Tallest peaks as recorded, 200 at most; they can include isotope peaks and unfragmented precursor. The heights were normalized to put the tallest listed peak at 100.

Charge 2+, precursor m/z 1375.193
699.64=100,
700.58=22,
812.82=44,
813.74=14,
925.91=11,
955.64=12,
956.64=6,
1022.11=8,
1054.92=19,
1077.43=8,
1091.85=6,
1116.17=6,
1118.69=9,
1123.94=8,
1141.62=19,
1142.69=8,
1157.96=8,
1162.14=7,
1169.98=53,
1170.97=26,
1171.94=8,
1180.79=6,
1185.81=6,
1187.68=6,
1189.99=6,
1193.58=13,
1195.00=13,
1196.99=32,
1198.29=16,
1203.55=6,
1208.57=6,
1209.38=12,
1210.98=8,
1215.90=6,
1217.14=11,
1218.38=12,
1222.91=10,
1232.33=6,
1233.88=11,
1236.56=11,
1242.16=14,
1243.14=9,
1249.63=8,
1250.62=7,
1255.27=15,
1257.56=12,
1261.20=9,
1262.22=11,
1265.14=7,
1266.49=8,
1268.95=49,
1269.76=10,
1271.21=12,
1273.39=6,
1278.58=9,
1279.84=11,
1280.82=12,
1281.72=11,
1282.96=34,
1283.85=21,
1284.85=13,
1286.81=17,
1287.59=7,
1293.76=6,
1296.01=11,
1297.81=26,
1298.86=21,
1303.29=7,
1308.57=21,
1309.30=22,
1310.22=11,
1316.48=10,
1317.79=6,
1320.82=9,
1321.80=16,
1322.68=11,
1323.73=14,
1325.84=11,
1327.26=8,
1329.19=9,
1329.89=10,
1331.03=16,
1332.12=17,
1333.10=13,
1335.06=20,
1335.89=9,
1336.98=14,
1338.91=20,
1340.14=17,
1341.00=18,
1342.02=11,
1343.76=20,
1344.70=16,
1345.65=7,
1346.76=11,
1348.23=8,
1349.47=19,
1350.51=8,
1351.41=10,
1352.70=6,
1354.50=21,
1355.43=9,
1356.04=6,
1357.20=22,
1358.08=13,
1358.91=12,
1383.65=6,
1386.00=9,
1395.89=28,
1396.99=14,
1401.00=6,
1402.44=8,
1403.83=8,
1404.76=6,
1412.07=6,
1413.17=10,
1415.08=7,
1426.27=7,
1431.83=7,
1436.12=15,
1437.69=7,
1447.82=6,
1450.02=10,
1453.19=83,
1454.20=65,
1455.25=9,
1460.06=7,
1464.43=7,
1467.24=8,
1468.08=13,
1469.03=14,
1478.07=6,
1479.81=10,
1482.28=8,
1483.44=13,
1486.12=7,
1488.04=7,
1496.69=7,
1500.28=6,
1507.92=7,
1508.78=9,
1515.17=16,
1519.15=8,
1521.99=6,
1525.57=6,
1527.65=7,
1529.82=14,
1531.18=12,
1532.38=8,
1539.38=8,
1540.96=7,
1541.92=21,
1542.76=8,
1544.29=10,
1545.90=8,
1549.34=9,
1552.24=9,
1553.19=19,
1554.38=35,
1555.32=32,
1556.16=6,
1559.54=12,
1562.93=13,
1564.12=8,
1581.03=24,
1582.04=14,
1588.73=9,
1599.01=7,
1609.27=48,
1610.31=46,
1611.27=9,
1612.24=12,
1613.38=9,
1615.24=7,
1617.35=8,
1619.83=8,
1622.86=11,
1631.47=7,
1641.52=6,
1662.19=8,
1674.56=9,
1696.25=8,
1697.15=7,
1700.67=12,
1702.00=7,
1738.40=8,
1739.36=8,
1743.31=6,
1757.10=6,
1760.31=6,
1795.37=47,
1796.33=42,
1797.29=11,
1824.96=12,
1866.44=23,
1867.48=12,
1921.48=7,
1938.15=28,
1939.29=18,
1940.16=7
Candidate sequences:
1. IEEMAM[+15.9949]YAGEGVGLIDEILPAASVVR, uncertain
2. IEEM[+15.9949]AMYAGEGVGLIDEILPAASVVR, outside chance
Same sequence; the site is what is uncertain.
Fragment annotation for the leading candidate:
y7+: 699.64
y14+: 1453.19
y14+ isotope: 1454.20
y11+: 1169.98
y16+: 1609.27
y18+: 1795.37
y16+ isotope: 1610.31
y8+: 812.82
y18+ isotope: 1796.33
y12+: 1282.96
b18+: 1938.15
y11+ isotope: 1170.97
b12+: 1297.81
b15+: 1581.03
y19+: 1866.44
y7+ isotope: 700.58
b12+ isotope: 1298.86
y12+ isotope: 1283.85
b10+: 1141.62
y10+: 1054.92
b18+ isotope: 1939.29
b15+ isotope: 1582.04
b14+ isotope: 1469.03
y8+ isotope: 813.74
b15-H2O+: 1562.93
b14+: 1468.08
b8+: 955.64
b17+: 1824.96
y19+ isotope: 1867.48
b12-H2O+: 1279.84
y9+: 925.91
b14-H2O+: 1450.02
y15+: 1552.24
b10+ isotope: 1142.69
y17+: 1738.40
y17+ isotope: 1739.36
b15-H2O+ isotope: 1564.12
b11-H2O+: 1180.79
b8+ isotope: 956.64

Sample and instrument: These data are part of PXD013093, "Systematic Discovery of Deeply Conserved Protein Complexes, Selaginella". Organism(s): Selaginella moellendorffii. Sample conditions: run type: fraction series; material: green tissue; extract: native protein extract, size exclusion chromatography; fraction: SEC fraction 26. Proteins were proteolysed with trypsin. Instrument for these spectra: Orbitrap Fusion Lumos. Expect fragment mass errors of up to 0.5 m/z.